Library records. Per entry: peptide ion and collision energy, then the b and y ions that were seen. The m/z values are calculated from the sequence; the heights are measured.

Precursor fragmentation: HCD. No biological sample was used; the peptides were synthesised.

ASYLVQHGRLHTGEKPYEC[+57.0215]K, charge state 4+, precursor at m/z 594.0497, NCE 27
739.041  9999 (y18+++) / 646.992  8886 (y16+++) / 684.686  8334 (y17+++) / 768.051  4443 (y19+++)
613.969  2221 (y15+++) / 159.076  1666 (b2) / 307.143  1666 (y2) / 348.655  1666 (y5++)
571.283  1666 (y14+++) / 696.302  1666 (y5) / 322.140  1111 (b3) / 559.966  1111 (b15+++)
775.397  1111 (b14++) / 839.445  1111 (b15++) / 856.420  1111 (y14++) / 435.224  555 (b4)
525.596  555 (y13+++) / 556.258  555 (y9++) / 689.685  555 (b18+++)

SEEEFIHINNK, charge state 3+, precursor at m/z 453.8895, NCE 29
625.342  9999 (y5) / 217.082  7499 (b2) / 572.293  7499 (y9++) / 488.283  4799 (y4)
375.199  4099 (y3) / 443.251  3899 (y7++) / 313.174  3798 (y5++) / 507.772  2800 (y8++)
738.426  2800 (y6) / 885.494  2600 (y7) / 369.716  1999 (y6++) / 261.156  1800 (y2)
147.113  1400 (y1) / 636.815  900 (y10++) / 1014.537  500 (y8) / 346.124  300 (b3)

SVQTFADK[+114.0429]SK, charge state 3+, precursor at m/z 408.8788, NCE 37
662.347  9999 (y5) / 234.145  8998 (y2) / 591.310  8598 (y4) / 476.283  8100 (y3)
187.108  5200 (b2) / 315.166  4299 (b3) / 147.113  3798 (y1) / 809.415  2600 (y6)
416.214  1500 (b4) / 910.463  600 (y7)

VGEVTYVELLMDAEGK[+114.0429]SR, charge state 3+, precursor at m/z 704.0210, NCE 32
1007.457  9999 (y8) / 876.417  8197 (y7) / 561.310  5297 (y4) / 286.140  5097 (b3)
761.390  5000 (y6) / 877.430  4199 (b8) / 1120.542  4199 (y9) / 690.353  3899 (y5)
990.514  2400 (b9) / 1233.626  1999 (y10) / 1362.668  1999 (y11) / 157.097  1800 (b2)
649.319  1000 (b6) / 1234.639  1000 (b11) / 175.119  900 (y1) / 262.151  900 (y2)
385.208  700 (b4) / 748.388  700 (b7) / 731.372  600 (y12++) / 863.427  600 (y14++)
1461.737  600 (y12) / 504.289  500 (y3) / 504.232  400 (y8++) / 486.256  300 (b5)
560.774  300 (y9++) / 681.838  300 (y11++) / 438.712  200 (y7++)

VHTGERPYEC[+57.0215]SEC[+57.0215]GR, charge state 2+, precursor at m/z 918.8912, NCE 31
1157.435  9999 (y9) / 237.135  7499 (b2) / 657.272  6601 (y10++) / 392.171  6000 (y3)
680.347  4699 (b6) / 768.276  3798 (y6) / 1445.611  3300 (b12) / 800.828  3100 (y13++)
1069.506  3000 (b9) / 750.304  2800 (y12++) / 338.182  2199 (b3) / 175.119  1800 (y1)
1662.664  1300 (b14) / 869.357  1200 (y14++) / 803.325  1100 (b13++) / 521.214  1000 (y4)
524.246  1000 (b5) / 232.140  900 (y2) / 608.246  800 (y5) / 723.309  700 (b12++)

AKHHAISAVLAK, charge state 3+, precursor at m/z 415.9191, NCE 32
588.372  9999 (y6) / 147.113  7299 (y1) / 218.150  6899 (y2) / 331.234  4899 (y3)
458.262  4499 (b9++) / 408.727  3701 (b8++) / 523.809  3601 (y10++) / 430.302  2900 (y4)
455.279  2900 (y9++) / 200.139  2800 (b2) / 772.493  2600 (y8) / 816.448  2400 (b8)
915.516  2400 (b9) / 501.340  2199 (y5) / 701.456  2199 (y7) / 329.693  1899 (b6++)
474.257  1700 (b4) / 273.151  1600 (b5++) / 909.552  1500 (y9) / 545.294  1400 (b5)
514.804  600 (b10++) / 237.632  500 (b4++) / 337.198  500 (b3) / 373.209  400 (b7++)
745.410  400 (b7) / 658.378  300 (b6)

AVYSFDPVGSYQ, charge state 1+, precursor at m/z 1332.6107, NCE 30
650.314  9999 (y6) / 683.304  1999 (b6) / 147.076  1600 (y1) / 310.140  1600 (y2)
334.176  1400 (b3) / 765.341  1400 (y7) / 421.208  1200 (b4) / 454.193  1100 (y4)
171.113  700 (b2) / 879.425  700 (b8) / 780.356  600 (b7) / 1023.478  500 (b10)
553.262  400 (y5) / 936.446  400 (b9)

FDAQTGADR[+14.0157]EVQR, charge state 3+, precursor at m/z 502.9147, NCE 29
622.821  9999 (y11++) / 680.334  7499 (y12++) / 523.273  4799 (y9++) / 587.302  2400 (y10++)
263.103  2300 (b2) / 472.749  1800 (y8++) / 351.206  800 (y5++) / 175.119  400 (y1)
334.140  400 (b3) / 444.238  200 (y7++) / 402.246  100 (y3) / 531.289  100 (y4)

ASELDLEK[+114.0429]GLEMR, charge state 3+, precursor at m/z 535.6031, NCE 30
605.308  9999 (y5) / 435.202  3601 (y3) / 847.445  3300 (y6) / 306.159  2800 (y2)
659.345  2600 (y10++) / 159.076  2500 (b2) / 424.226  2199 (y6++) / 976.488  2199 (y7)
602.803  2099 (y9++) / 545.290  1999 (y8++) / 548.286  1800 (y4) / 767.383  1500 (y12++)
175.119  1200 (y1) / 723.867  1100 (y11++) / 288.119  1000 (b3) / 1089.572  1000 (y8)
1204.599  1000 (y9) / 488.748  800 (y7++) / 516.230  600 (b5) / 401.203  300 (b4)
629.314  300 (b6) / 758.357  300 (b7)

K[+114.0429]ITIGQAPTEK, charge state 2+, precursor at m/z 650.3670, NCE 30
944.505  9999 (y9) / 730.373  4699 (y7) / 474.256  4299 (y4) / 843.457  2300 (y8)
356.229  2099 (b2) / 457.277  1400 (b3) / 545.293  1400 (y5) / 1057.589  1000 (y10)
570.361  900 (b4) / 826.478  800 (b7) / 147.113  400 (y1) / 673.352  400 (y6)
276.155  300 (y2) / 755.441  300 (b6) / 377.203  200 (y3) / 1153.621  200 (b10)
627.382  100 (b5)

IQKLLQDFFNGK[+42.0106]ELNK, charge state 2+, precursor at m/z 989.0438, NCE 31
483.329  9999 (b4) / 242.150  9799 (b2) / 1253.616  7797 (y10) / 1494.759  7699 (y12)
1381.675  7201 (y11) / 868.473  6601 (y14++) / 1138.589  6498 (y9) / 1607.843  5000 (y13)
730.409  4899 (y6) / 844.452  4299 (y7) / 596.413  4199 (b5) / 991.521  4199 (y8)
261.156  3899 (y2) / 374.240  2600 (y3) / 503.282  1899 (y4) / 370.245  1400 (b3)
147.113  900 (y1)

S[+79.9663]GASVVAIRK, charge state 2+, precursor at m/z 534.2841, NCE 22
586.404  9999 (y5) / 772.504  9599 (y7) / 450.785  6098 (y9++) / 487.335  6000 (y4)
296.064  5497 (b3) / 685.472  3701 (y6) / 386.756  2800 (y7++) / 303.214  1800 (y2)
416.298  1500 (y3) / 482.165  1500 (b5) / 422.274  1300 (y8++) / 383.096  1100 (b4)
921.455  1100 (b9) / 147.113  900 (y1) / 225.027  700 (b2)

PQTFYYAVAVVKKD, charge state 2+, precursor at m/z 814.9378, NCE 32
226.119  9999 (b2) / 327.166  4899 (b3) / 262.140  4399 (y2) / 390.235  3999 (y3)
1403.757  2800 (y12) / 489.303  2300 (y4) / 1155.641  2300 (y10) / 992.578  1999 (y9)
659.409  1899 (y6) / 829.514  1700 (y8) / 1302.709  1400 (y11) / 474.235  1200 (b4)
871.398  1200 (b7) / 588.372  1000 (y5) / 758.477  1000 (y7) / 1041.504  1000 (b9)
637.298  900 (b5) / 970.467  800 (b8) / 766.411  700 (y13++) / 800.361  700 (b6)
748.419  600 (b13++) / 1531.816  400 (y13) / 1140.572  300 (b10) / 134.045  100 (y1)

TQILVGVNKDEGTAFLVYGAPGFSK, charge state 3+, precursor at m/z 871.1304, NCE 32
535.287  9999 (y5) / 826.409  7001 (y8) / 230.114  6401 (b2) / 663.346  5297 (y7)
925.478  4399 (y9) / 343.198  3798 (b3) / 456.282  2099 (b4) / 606.325  1800 (y6)
1038.562  1600 (y10) / 555.350  1400 (b5) / 713.880  1300 (b14++) / 234.145  1000 (y2)
1185.630  800 (y11) / 381.213  700 (y3) / 678.362  700 (b13++) / 1426.754  700 (b14)
711.440  600 (b7) / 787.415  600 (b15++) / 1029.021  600 (y20++) / 612.372  500 (b6)
1191.639  500 (y23++) / 1256.667  500 (y12) / 1078.555  400 (y21++) / 1197.647  400 (b11)
147.113  200 (y1) / 438.235  200 (y4) / 1068.605  200 (b10) / 1135.097  200 (y22++)